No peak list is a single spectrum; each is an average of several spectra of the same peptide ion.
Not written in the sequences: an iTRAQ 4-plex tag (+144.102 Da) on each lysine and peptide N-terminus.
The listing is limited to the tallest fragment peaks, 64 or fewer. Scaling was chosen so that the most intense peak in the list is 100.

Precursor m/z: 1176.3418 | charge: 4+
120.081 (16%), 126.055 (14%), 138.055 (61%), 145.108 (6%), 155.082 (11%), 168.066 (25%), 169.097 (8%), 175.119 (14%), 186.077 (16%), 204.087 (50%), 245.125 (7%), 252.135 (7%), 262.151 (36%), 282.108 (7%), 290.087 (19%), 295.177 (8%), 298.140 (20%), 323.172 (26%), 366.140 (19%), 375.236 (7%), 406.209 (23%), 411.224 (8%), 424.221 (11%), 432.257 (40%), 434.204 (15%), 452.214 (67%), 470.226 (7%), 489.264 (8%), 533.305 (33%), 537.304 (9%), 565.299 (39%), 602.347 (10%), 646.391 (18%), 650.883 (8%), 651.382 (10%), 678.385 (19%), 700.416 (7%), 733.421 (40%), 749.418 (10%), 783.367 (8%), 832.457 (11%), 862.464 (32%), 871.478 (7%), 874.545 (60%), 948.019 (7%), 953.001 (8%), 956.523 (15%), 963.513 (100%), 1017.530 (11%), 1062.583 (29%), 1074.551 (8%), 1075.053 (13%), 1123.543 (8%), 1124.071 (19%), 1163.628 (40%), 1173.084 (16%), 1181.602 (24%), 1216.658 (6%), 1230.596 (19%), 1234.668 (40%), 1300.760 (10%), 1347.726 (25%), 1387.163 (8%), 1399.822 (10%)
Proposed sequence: VMNLKPLTDVS(ph)EGSYENVDPSFPGPAEIIATVTESLTGISR
ID confidence: 0.55
Not ruled out: VMNLKPLTDVSEGS(ph)YENVDPSFPGPAEIIATVTESLTGISR (confidence 0.45)
Localization is not certain.
From protein: CD109 antigen (Cd109, Q8R422); Residues: 301-341; Taxon: Mus musculus
Peak identities, assuming the first: y1+ 175.119; y2+ 262.151; y3+ 375.236; y4+ 432.257; y5+ 533.305; y6+ 646.391; y7+ 733.421; y8+ 862.464; y9+ 963.513; y10+ 1062.583; y11+ 1163.628; y12+ 1234.668; y19++ 956.523; b3+ 489.264; b4+ 602.347; b5+ 874.545; b9+ 1300.760; b9++ 650.883; b10+ 1399.822; b10++ 700.416; b17++ 1123.543; b18++ 1173.084; b19++ 1230.596; y2-NH3+ 245.125; y12-H2O+ 1216.658; y19-NH3++ 948.019; b14-H3PO4++ 871.478; b15-H3PO4++ 953.001; b16-H3PO4++ 1017.530; b17-H3PO4++ 1074.551; b18-H3PO4++ 1124.071; b19-H3PO4++ 1181.602; b22-H2O++ 1387.163; int(PG) 155.082; int(PA) 169.097; int(PGP) 252.135; int(PAE) 298.140; int(PGPA) 323.172; int(PAEI) 411.224; int(PGPAE) 452.214; int(PGPAEI) 565.299; F immonium 120.081; cleaved tag 145.108; b9++ iso1 651.382; b17-H3PO4++ iso1 1075.053

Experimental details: Organism: Mus musculus. Peptides were fragmented with HCD.